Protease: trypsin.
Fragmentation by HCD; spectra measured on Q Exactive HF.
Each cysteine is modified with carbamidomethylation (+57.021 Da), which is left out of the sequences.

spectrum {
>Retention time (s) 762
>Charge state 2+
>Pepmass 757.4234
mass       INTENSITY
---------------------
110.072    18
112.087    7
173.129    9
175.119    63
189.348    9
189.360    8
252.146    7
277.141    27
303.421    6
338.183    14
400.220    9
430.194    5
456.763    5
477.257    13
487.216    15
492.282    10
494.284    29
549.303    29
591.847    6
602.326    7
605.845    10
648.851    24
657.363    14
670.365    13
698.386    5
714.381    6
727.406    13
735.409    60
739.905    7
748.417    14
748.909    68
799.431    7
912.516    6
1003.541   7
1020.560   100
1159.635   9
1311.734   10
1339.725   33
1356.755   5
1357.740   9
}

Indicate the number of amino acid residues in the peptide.
The peptide has 13 residues.

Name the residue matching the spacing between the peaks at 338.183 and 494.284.
The gap equals 156.101 and corresponds to arginine (R), which has a residue mass of 156.101.

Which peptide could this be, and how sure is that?
TVHRPAHLANLER
Estimated probability: 99%

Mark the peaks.
110.072 is imm H, 112.087 is imm R-NH3, 173.129 is a2, 175.119 is y1, 338.183 is b3, 400.220 is b7 2+, 456.763 is b8 2+, 477.257 is b4-NH3, 492.282 is b9 2+, 494.284 is b4, 549.303 is b10 2+, 602.326 is y5, 605.845 is b11 2+, 648.851 is y11-NH3 2+, 657.363 is y11 2+, 670.365 is b12 2+, 698.386 is y6-NH3, 748.417 is precursor-H2O 2+, 748.909 is precursor-NH3 2+, 799.431 is b7, 912.516 is b8, 1003.541 is y9-NH3, 1020.560 is y9, 1159.635 is y10-NH3, 1311.734 is a12, 1339.725 is b12

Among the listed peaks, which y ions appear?
y1, y5, y9 and y11.

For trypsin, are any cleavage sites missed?
Count: 0.

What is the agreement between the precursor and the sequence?
Theory gives m/z 757.4209; the error is then +3.2 ppm.